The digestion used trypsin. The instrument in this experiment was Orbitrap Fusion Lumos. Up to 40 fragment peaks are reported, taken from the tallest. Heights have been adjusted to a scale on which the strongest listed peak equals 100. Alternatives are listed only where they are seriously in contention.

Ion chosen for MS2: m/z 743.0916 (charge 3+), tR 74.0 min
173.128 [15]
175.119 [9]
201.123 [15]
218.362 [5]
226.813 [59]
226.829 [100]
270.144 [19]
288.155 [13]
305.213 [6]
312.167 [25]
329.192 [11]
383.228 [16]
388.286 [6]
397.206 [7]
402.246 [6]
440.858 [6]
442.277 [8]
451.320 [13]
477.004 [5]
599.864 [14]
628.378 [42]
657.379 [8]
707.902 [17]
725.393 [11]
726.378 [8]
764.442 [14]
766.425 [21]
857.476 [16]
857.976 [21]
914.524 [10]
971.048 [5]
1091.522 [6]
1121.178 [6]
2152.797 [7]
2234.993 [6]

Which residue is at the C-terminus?
Lysine, symbol K.

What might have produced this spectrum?
TVSLLGEITDK[+304.2071]GEEK[+304.2071] [99%]

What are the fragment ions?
{"a2": 173.13, "b2": 201.12, "b3-H2O": 270.14, "b3": 288.16, "tag ion": 305.21, "b4-H2O": 383.23, "y1": 451.32, "y5^2": 599.86, "y6^2": 657.38, "y7^2": 707.90, "y8^2": 764.44, "y4": 766.43, "y10^2": 857.48, "y10^2+i": 857.98, "b9": 914.52}

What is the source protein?
SohB protein, peptidase U7 family (sohB, Q6ML34), residues 221 to 235.